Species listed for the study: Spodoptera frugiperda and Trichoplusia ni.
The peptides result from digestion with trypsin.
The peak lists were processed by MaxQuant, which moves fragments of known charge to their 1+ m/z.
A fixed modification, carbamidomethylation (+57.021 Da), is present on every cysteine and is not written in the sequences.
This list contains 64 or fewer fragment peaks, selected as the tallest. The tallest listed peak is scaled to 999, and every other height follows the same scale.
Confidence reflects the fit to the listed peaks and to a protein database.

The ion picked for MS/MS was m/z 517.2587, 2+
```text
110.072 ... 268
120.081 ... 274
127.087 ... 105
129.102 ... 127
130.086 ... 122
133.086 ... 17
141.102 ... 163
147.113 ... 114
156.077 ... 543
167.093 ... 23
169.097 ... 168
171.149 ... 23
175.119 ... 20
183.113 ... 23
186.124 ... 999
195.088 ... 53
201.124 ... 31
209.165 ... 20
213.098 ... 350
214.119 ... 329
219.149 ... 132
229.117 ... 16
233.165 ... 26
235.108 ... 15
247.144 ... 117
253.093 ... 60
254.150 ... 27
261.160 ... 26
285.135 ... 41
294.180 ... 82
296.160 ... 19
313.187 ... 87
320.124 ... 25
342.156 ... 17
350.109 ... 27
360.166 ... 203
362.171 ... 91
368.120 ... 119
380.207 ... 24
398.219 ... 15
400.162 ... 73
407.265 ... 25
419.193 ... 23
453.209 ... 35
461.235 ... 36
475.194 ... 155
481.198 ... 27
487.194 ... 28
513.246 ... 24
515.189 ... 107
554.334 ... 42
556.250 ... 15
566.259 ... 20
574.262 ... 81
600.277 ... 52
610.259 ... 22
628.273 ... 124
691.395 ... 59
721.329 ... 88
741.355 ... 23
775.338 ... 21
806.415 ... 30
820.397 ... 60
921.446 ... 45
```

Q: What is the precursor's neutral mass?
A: In daltons, 1032.503, from (m/z − 1.00728) × 2.

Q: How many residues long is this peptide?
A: 9 amino acid residues.

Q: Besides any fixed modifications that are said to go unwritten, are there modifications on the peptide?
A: Modifications to report: none.

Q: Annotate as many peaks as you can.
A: 156.077 (y1), 213.098 (y2), 360.166 (y3), 475.194 (y4), 574.262 (y5), 721.329 (y6), 820.397 (y7), 214.119 (b2), 313.187 (b3), 195.088 (y2-H2O), 342.156 (y3-H2O), 556.250 (y5-H2O), 296.160 (b3-NH3), 186.124 (a2), 219.149 (internal VF-CO), 247.144 (internal VF), 320.124 (internal DFG), 362.171 (internal FVD), 419.193 (internal VDFG), 110.072 (imm. H), 120.081 (imm. F)

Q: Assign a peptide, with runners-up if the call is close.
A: NVVFVDFGH
Probability: 99%

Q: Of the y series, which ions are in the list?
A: y1, y2, y3, y4, y5, y6 and y7.